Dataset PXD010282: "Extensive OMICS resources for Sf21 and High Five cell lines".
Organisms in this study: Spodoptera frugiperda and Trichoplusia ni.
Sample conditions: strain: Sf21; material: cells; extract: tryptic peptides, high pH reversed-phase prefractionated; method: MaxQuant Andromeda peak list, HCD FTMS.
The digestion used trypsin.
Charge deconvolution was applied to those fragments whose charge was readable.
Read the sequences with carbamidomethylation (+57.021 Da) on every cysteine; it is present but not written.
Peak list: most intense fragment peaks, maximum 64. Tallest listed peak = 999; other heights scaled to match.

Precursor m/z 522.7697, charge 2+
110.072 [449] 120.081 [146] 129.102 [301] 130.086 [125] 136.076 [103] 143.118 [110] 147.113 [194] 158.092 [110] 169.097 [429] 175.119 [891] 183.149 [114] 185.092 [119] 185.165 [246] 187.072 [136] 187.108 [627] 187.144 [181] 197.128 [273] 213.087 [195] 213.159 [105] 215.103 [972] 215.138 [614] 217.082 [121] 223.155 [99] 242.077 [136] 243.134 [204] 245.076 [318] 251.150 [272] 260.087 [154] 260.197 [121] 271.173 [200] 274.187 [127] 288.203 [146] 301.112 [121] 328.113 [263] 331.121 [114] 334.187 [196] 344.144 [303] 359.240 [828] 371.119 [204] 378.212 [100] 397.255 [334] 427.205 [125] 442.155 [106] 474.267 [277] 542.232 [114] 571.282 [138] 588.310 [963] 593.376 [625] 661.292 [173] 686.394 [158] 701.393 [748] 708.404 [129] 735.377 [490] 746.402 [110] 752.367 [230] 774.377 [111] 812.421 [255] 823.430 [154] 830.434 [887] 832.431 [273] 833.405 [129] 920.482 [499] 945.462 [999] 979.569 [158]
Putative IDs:
1. VDELNDAIR, firm, 99%
PTMs: none
Precursor mass error: +0.1 ppm
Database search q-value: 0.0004
Precursor neutral mass: 1043.525 Da
Peaks accounted for: y1-NH3 (158.09); y1 (175.12); int(DA) (187.07); a2 (187.11); b2 (215.10); int(EL-CO) (215.14); int(DE-CO) (217.08); int(EL) (243.13); int(DE) (245.08); y2-NH3 (271.17); y2 (288.20); int(NDA) (301.11); b3 (344.14); y3 (359.24); y4 (474.27); y5 (588.31); y6 (701.39); y7-H2O (812.42); y7 (830.43); y8 (945.46)